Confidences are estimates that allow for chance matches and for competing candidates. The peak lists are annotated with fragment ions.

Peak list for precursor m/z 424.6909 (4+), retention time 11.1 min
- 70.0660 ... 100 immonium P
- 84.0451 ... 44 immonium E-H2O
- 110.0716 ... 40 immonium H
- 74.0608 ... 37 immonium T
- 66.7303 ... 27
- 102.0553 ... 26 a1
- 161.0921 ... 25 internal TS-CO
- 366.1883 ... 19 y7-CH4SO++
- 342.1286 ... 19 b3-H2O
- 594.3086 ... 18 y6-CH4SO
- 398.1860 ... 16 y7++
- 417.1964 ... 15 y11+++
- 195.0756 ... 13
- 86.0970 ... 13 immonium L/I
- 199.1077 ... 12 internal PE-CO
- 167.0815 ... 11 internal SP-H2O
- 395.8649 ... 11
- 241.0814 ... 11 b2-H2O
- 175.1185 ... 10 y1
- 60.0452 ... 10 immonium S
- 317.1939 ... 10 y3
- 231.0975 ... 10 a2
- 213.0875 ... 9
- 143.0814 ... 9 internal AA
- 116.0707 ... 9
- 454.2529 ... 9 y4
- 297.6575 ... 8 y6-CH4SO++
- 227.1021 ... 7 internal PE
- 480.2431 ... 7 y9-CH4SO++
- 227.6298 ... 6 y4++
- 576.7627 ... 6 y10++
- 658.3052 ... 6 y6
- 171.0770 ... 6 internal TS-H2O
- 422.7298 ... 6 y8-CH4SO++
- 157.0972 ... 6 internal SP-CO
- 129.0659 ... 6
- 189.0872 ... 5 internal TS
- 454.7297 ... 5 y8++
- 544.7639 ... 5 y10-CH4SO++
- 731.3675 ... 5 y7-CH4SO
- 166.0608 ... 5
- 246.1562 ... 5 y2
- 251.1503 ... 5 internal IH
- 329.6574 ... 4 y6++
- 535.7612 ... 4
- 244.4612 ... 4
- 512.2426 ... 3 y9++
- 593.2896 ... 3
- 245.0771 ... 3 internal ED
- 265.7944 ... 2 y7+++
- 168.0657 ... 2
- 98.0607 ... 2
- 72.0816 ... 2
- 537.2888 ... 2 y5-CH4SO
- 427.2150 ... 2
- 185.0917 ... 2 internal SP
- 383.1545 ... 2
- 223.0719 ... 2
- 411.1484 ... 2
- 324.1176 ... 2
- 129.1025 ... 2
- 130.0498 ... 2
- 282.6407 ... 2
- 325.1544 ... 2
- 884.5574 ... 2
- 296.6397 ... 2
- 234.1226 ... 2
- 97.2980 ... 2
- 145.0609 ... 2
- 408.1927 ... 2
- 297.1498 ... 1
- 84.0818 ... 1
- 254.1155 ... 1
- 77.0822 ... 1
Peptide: EETSPEDIHGM[+15.9949]HAAR
Certainty: almost certain
Alternatives: none found
PTMs: oxidation on M11 | Monoisotopic mass: 1694.7318 Da | Mass error: +1.6 ppm | Share of listed intensity explained: 81% | Bond coverage: 10 of 14 | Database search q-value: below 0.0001 | Taxon: Caulobacter vibrioides | Neutral mass: 1694.734 Da

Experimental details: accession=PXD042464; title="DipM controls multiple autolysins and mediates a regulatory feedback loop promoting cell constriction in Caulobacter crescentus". Sample from Caulobacter vibrioides. Sample details: strain: NA1000 derivative; material: cells; extract: anti-FLAG co-immunoprecipitation after formaldehyde crosslinking. Enzyme used for proteolysis: trypsin. Acquired on Q Exactive Plus with HCD.